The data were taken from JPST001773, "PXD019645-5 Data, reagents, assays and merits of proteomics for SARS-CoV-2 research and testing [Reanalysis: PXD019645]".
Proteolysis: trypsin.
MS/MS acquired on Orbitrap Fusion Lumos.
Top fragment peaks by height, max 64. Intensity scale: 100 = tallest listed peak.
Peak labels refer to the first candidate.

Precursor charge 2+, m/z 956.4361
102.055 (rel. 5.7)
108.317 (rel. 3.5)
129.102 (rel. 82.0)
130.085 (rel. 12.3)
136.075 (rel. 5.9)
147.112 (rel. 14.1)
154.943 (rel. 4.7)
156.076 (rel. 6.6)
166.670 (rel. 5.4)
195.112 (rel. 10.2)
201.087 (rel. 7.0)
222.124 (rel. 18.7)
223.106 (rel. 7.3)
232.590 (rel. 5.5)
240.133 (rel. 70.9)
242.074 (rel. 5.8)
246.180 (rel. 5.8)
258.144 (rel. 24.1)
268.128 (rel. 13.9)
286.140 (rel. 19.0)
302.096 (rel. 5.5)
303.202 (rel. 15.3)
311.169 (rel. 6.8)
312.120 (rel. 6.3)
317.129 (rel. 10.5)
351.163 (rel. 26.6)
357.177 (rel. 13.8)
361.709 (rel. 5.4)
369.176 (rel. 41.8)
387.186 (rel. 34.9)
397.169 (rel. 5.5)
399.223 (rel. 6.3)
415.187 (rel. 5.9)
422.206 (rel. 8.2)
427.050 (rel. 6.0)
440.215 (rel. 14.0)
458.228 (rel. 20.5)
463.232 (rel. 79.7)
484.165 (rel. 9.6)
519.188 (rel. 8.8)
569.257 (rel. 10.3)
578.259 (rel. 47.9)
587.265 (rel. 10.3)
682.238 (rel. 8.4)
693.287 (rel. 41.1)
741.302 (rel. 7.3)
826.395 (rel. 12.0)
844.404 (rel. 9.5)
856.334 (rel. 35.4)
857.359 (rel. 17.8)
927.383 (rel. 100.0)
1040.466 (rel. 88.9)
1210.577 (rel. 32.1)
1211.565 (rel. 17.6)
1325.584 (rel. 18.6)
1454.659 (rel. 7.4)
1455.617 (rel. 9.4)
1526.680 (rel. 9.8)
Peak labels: 147.112 is y1 +K, 246.180 is y2 +V, 303.202 is y3 +G, 463.232 is y4 +C(cam), 578.259 is y5 +D, 693.287 is y6 +D, 927.383 is y8 +AY, 1040.466 is y9 +I, 1210.577 is y11 +GI, 1325.584 is y12 +D, 1454.659 is y13 +E, 258.144 is b2 +EK, 387.186 is b3 +E, 458.228 is b4 +A, 587.265 is b5 +E, 129.102 is y1-H2O, 130.085 is y1-NH3, 240.133 is b2-H2O, 369.176 is b3-H2O, 440.215 is b4-H2O, 569.257 is b5-H2O, 741.302 is b7-H2O, 102.055 is a1, 201.087 is internal EA, 286.140 is internal DGI, 302.096 is internal EDG, 317.129 is internal C(cam)GV, 399.223 is internal DGII, 136.075 is imm(Y)
Matches:
- EKEAEDGIIAYDDC(cam)GVK (prob. 99%)
Calculated mass: 1910.8568 Da; Error: +0.5 ppm; Explained intensity: 73%; Cleavages seen: 13 of 16; Measured neutral mass: 1910.858 Da; Residues whose order the peaks leave open: E1-K2, G7-I8, A10-Y11